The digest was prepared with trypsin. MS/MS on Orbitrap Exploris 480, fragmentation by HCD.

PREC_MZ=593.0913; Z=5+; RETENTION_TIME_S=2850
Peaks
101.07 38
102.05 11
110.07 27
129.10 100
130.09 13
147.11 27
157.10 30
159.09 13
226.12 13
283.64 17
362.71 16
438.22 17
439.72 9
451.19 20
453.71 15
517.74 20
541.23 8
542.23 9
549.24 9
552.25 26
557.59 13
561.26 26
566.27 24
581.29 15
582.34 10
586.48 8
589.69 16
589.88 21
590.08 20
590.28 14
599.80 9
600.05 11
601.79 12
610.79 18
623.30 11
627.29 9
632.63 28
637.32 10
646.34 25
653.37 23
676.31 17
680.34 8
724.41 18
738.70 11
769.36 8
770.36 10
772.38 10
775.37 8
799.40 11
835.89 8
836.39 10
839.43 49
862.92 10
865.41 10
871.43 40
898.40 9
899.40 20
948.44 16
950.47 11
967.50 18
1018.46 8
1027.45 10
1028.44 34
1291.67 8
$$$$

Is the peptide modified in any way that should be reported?
None to report.

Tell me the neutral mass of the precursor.
Neutral mass = 5 × (m/z − 1.00728) = 2960.420 Da.

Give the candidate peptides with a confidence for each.
KDGHQPGWQSVPTHDPQVQDAANHAIK (confidence 0.99)

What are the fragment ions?
* 147.11 = y(1)
* 582.34 = y(5)
* 653.37 = y(6)
* 724.41 = y(7)
* 362.71 = y(7)++
* 839.43 = y(8)
* 967.50 = y(9)
* 1291.67 = y(12)
* 646.34 = y(12)++
* 772.38 = y(14)++
* 871.43 = y(16)++
* 581.29 = y(16)+++
* 799.40 = y(22)+++
* 566.27 = b(5)
* 283.64 = b(5)++
* 453.71 = b(8)++
* 517.74 = b(9)++
* 561.26 = b(10)++
* 610.79 = b(11)++
* 835.89 = b(15)++
* 557.59 = b(15)+++
* 948.44 = b(17)++
* 632.63 = b(17)+++
* 770.36 = b(21)+++
* 129.10 = y(1)-H2O
* 130.09 = y(1)-NH3
* 950.47 = y(9)-NH3
* 862.92 = y(16)-NH3++
* 226.12 = b(2)-H2O
* 549.24 = b(5)-NH3
* 552.25 = b(10)-H2O++
* 601.79 = b(11)-H2O++
* 769.36 = b(14)-H2O++
* 589.69 = parent-NH3^5
* 451.19 = internal-PTHD
* 676.31 = internal-PTHDPQ
* 101.07 = imm Q
* 110.07 = imm H
* 159.09 = imm W
* 836.39 = b(15)++ isotope

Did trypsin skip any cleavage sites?
1 missed: after K1.

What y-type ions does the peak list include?
y1, y5, y6, y7, y8, y9, y12, y14, y16 and y22.

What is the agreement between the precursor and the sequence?
Computed m/z 593.0928, giving -2.6 ppm error.